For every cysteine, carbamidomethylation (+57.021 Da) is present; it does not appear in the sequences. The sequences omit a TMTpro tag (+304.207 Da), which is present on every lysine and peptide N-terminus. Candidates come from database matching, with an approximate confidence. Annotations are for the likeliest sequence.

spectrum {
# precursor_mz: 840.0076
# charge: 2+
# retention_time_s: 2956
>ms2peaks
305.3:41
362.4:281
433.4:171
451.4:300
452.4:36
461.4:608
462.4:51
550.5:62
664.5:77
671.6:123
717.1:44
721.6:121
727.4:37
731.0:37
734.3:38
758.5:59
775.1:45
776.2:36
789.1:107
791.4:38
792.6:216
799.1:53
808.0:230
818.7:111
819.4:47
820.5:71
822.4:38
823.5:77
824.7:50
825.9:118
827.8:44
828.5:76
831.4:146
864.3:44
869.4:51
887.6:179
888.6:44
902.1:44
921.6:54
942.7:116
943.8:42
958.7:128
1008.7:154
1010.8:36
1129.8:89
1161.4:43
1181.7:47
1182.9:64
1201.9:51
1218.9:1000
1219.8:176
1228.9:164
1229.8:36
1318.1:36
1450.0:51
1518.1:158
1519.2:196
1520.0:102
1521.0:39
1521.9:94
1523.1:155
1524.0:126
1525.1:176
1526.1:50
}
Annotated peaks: 362.4 b1; 433.4 a2 or y1-H2O; 451.4 y1; 452.4 y1 isotope; 461.4 b2; 462.4 b2 isotope; 550.5 y2; 664.5 y3; 671.6 b4; 721.6 y4; 758.5 b5; 792.6 y5; 831.4 precursor-H2O 2+; 887.6 b6; 888.6 b6 isotope; 921.6 y6; 958.7 b7; 1008.7 y7; 1129.8 b9; 1218.9 y9; 1219.8 y9 isotope; 1228.9 b10; 1229.8 b10 isotope
Assignment: GVPLSEAGNVK
Confidence: 99%
PTMs: only the fixed ones
Chemical formula: C62[13C]14H129N15[15N]4O22
Error: +5.7 ppm
Matched intensity: 58%
Backbone bonds with an ion: 9 of 10
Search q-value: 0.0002
Protein's organism: Homo sapiens
Observed mass: 1678.001 Da

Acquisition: Sample: Homo sapiens. Recorded for this sample: strain: Ramos; material: cells. Digestion protease: trypsin. Fragmentation: CID. Low-resolution MS/MS; allow 0.5 m/z on fragment masses.